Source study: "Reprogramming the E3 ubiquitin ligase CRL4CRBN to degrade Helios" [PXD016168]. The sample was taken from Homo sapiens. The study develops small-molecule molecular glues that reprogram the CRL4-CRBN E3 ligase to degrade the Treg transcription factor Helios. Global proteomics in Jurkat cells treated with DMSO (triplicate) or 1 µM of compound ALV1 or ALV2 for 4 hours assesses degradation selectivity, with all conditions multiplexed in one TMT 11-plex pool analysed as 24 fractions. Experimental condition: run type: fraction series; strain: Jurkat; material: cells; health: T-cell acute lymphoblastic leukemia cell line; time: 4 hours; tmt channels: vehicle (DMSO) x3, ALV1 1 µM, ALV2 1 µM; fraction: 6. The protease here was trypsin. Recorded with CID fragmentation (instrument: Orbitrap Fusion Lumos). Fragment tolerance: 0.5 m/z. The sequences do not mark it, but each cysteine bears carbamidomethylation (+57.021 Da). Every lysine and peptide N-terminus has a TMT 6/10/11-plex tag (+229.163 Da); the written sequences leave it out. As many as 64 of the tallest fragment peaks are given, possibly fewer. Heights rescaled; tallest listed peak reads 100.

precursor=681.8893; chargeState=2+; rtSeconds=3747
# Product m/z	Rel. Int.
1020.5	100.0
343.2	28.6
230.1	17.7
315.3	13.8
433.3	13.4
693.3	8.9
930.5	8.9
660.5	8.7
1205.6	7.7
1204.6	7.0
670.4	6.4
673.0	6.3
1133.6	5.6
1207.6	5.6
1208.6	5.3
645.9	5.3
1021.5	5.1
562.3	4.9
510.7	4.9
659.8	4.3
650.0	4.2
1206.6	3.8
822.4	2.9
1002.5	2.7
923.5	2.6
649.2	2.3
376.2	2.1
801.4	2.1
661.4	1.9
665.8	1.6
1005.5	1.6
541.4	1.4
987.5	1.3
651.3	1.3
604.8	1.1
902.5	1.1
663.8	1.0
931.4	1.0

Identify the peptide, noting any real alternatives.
{"LPTEMEGK": 0.99}

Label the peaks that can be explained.
315.3 [a1], 343.2 [b1], 376.2 [y1], 433.3 [y2], 510.7 [y7^2], 541.4 [b3], 562.3 [y3], 670.4 [b4], 673.0 [p-H2O^2], 693.3 [y4], 801.4 [b5], 822.4 [y5], 923.5 [y6], 930.5 [b6], 931.4 [b6 M+1], 987.5 [b7], 1002.5 [y7-H2O], 1020.5 [y7], 1021.5 [y7 M+1]

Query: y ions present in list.
y1, y2, y3, y4, y5, y6 and y7.

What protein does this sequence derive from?
Probable tRNA(His) guanylyltransferase (THG1L, Q9NWX6), residues 256 to 263.

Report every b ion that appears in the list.
b1, b3, b4, b5, b6 and b7.